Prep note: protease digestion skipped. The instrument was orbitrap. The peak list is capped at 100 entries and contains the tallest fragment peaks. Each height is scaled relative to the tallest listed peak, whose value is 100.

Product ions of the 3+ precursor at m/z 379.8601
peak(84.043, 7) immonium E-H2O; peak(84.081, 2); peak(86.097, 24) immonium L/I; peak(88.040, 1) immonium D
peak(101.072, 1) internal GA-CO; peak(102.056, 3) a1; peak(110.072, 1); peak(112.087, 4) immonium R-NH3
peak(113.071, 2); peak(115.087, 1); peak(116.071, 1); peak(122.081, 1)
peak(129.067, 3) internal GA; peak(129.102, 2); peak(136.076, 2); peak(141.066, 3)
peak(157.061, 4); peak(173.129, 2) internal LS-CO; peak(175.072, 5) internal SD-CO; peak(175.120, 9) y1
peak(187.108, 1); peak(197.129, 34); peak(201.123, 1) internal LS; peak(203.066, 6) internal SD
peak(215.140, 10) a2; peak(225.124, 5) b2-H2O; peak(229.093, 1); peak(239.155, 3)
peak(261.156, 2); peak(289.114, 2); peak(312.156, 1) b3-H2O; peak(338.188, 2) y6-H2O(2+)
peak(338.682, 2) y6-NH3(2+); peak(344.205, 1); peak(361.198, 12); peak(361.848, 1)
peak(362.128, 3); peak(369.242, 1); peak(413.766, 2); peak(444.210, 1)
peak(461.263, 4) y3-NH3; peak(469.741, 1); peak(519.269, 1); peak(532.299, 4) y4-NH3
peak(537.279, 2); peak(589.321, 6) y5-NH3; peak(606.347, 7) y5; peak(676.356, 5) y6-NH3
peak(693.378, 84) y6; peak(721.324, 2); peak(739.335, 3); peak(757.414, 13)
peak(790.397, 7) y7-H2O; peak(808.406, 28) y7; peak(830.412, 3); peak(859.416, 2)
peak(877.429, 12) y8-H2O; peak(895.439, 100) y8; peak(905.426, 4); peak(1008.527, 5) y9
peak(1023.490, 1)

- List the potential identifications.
  ELSDSGAFRR
Assignment confidence: very high, 99%

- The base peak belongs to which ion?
  Peak at m/z 895.439, assigned y8: the last 8 residues (SDSGAFRR), charge 1+.

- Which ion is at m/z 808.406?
  The signal at m/z 808.406 corresponds to y7, namely the last 7 residues (DSGAFRR), charge 1+.

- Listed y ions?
  y1, y5, y6, y7, y8 and y9.

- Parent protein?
  Adipocyte plasma membrane-associated protein (APMAP, Q9HDC9), residues 366 to 375.